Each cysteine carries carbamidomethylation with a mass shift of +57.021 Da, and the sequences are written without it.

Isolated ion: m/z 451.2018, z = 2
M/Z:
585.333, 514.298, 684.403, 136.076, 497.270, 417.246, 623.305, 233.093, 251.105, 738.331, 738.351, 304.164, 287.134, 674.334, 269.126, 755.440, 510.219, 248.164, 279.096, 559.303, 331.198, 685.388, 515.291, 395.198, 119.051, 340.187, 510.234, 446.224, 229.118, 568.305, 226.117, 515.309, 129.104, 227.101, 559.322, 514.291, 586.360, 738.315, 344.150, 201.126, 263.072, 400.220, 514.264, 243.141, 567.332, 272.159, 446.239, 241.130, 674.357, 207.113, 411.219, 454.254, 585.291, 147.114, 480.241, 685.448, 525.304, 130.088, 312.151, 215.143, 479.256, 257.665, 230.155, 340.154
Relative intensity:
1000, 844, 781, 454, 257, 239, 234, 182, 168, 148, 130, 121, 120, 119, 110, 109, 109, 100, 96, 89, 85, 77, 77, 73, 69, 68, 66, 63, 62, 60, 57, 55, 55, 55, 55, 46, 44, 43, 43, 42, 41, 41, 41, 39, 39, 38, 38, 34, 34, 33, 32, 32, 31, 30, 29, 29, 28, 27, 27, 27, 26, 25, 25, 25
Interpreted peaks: 130.088 -> y1-NH3 | 136.076 -> Y immonium | 147.114 -> y1 | 248.164 -> y2 | 251.105 -> a2 | 279.096 -> b2 | 312.151 -> y5^2 | 331.198 -> y3-CH4SO | 395.198 -> y3 | 446.224 -> y4-CH4SO | 510.219 -> y4 | 559.303 -> y5-CH4SO | 623.305 -> y5 | 674.334 -> y6-CH4SO | 738.331 -> y6
Match: YDIDM(+15.99)TK
Chance of being right: 99%
Formula: C38H60N8O15S; Calculated mass: 900.3899 Da; Protein: NADH dehydrogenase [ubiquinone] iron-sulfur protein 8, mitochondrial (Ndufs8, Q8K3J1); Residues: 145-151; Precursor neutral mass: 900.389 Da

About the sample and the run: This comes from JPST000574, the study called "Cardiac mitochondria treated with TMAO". Organism of origin: Mus musculus. Sample conditions: run type: fraction series; material: cardiac mitochondria; extract: SDS-PAGE in-gel tryptic digest. The proteins were cleaved with trypsin. Spectra from TripleTOF 5600.